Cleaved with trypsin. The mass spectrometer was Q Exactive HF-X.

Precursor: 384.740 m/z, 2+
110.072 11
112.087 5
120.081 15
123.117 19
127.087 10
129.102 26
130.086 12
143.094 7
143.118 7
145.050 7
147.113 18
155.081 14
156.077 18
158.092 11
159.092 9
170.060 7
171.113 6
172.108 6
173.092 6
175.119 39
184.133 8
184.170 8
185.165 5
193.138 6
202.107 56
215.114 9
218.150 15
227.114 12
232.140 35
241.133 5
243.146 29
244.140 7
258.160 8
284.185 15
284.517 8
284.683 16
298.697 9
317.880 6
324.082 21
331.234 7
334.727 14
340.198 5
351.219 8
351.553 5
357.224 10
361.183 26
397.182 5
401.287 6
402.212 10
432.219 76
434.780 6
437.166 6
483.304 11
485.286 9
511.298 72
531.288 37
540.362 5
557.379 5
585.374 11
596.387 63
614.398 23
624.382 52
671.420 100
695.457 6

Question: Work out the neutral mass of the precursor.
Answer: 767.465 Da, from (m/z − 1.00728) × 2.

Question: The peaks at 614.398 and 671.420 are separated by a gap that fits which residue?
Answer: Measured gap 57.022 versus residue mass 57.021: a match to glycine (G).

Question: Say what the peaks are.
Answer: 671.420 = y7, 175.119 = y1, 614.398 = y6, 155.081 = b2, 158.092 = y1-NH3, 127.087 = a2, 401.287 = y3, 112.087 = imm R-NH3, 557.379 = y5

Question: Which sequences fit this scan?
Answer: PGGGVLLR 0.98

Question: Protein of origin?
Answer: A disintegrin and metalloproteinase with thrombospondin motifs 13 (ADAMTS13, Q76LX8, Homo sapiens), residues 1278 to 1285.

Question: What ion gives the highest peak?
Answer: m/z: 671.420 | Ion: y7 | Description: the last 7 residues (GGGVLLR), charge 1+

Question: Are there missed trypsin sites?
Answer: No missed cleavages.

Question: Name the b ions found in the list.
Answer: b2.